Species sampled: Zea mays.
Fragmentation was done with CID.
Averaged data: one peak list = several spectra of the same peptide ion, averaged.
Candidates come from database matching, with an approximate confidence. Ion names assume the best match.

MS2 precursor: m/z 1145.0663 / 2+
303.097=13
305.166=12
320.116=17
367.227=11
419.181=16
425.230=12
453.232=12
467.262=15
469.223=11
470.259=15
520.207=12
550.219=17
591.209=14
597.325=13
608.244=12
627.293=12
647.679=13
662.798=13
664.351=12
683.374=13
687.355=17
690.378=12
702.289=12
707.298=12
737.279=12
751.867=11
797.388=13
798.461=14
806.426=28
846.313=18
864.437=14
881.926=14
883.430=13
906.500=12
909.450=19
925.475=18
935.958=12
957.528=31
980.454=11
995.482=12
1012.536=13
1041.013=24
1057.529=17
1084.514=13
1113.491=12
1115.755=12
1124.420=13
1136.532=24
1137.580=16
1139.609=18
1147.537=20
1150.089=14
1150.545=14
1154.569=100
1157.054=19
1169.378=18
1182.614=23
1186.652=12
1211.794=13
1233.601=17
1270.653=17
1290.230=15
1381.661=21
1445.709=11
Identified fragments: 597.325 = y5, 1057.529 = y9, 935.958 = y18++, 320.116 = b3, 419.181 = b4, 550.219 = b5, 909.450 = y8-NH3, 846.313 = b9-H2O, 1136.532 = prec-NH3++
ID: DGFVMGEGAGVLVMESLEHAIK
Confidence in the match: 0.60